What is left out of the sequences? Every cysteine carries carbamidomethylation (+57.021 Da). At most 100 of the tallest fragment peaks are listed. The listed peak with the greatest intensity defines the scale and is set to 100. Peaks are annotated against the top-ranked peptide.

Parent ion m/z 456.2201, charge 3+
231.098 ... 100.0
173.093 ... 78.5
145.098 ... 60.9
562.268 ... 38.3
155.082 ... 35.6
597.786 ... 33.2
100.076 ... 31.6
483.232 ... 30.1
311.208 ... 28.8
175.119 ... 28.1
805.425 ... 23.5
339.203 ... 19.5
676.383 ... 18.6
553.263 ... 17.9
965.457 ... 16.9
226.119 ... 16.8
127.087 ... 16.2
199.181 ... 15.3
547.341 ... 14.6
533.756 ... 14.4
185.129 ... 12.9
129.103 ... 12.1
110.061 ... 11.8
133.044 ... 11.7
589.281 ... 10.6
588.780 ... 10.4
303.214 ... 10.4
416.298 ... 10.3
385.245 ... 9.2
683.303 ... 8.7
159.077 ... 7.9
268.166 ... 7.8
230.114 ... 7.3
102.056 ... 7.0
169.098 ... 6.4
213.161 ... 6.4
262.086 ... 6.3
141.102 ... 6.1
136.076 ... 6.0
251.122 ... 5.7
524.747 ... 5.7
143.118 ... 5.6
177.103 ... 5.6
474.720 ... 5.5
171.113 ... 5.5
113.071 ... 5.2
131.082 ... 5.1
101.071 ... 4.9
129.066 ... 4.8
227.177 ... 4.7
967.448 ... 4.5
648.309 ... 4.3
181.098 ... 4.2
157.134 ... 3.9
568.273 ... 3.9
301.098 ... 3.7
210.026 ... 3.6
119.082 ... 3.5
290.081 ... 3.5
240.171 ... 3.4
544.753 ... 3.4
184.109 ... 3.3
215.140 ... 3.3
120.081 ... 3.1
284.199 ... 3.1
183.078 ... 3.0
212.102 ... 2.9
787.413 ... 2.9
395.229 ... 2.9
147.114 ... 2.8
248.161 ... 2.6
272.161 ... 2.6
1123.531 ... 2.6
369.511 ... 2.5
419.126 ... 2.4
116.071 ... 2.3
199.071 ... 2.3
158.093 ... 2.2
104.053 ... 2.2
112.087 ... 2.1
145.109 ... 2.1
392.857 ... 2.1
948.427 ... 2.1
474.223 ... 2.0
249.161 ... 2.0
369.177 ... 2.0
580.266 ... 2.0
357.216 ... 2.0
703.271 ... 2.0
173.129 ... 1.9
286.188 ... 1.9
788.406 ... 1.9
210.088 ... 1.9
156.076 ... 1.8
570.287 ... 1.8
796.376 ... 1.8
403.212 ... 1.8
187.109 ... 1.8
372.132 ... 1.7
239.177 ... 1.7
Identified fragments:
- y1 +R, 175.119
- y2 +K, 303.214
- y3 +L, 416.298
- y4 +M, 547.341
- y5 +E, 676.383
- y6 +E, 805.425
- y6²⁺, 403.212
- y7 +C, 965.457
- y7²⁺, 483.232
- y8²⁺ +T, 533.756
- y9 +G, 1123.531
- y9²⁺, 562.268
- y10²⁺ +A, 597.786
- y11²⁺ +T, 648.309
- b2 +AT, 173.093
- y1-NH3, 158.093
- y2-NH3, 286.188
- y6-H2O, 787.413
- y6-NH3, 788.406
- y7-NH3, 948.427
- y7-H2O²⁺, 474.223
- y7-NH3²⁺, 474.720
- y8-H2O²⁺, 524.747
- y9-H2O²⁺, 553.263
- y10-H2O²⁺, 588.780
- b2-H2O, 155.082
- b3-H2O, 226.119
- a2, 145.098
- AG-CO internal, 101.071
- AG internal, 129.066
- GT-CO internal, 131.082
- GT internal, 159.077
- TAG-H2O internal, 212.102
- TAG internal, 230.114
- TC internal, 262.086
- CE internal, 290.081
- CEE internal, 419.126
- imm(E), 102.056
- imm(M), 104.053
- imm(R-NH3), 112.087
- imm(C(cam)), 133.044
- y10-H2O²⁺+i, 589.281
Possible sequences: {"ATAGTCEEMLKR": "99%"}
Elemental formula: C54H95N17O20S2
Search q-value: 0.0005
Source protein: Ribulose bisphosphate carboxylase large chain (rbcL, P06292)
Protein positions: 242-253
Organism: Marchantia polymorpha
Precursor neutral mass: 1365.638 Da
Peptide ends: one end was not made by the enzyme

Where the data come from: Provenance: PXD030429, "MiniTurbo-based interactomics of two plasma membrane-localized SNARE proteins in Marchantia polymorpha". The sample was prepared from Marchantia polymorpha. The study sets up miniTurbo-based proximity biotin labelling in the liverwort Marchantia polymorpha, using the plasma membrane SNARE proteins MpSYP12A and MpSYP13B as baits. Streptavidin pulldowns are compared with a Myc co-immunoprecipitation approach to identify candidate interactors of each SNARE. Enzymatic digestion was performed using trypsin. Acquired on Q Exactive with HCD.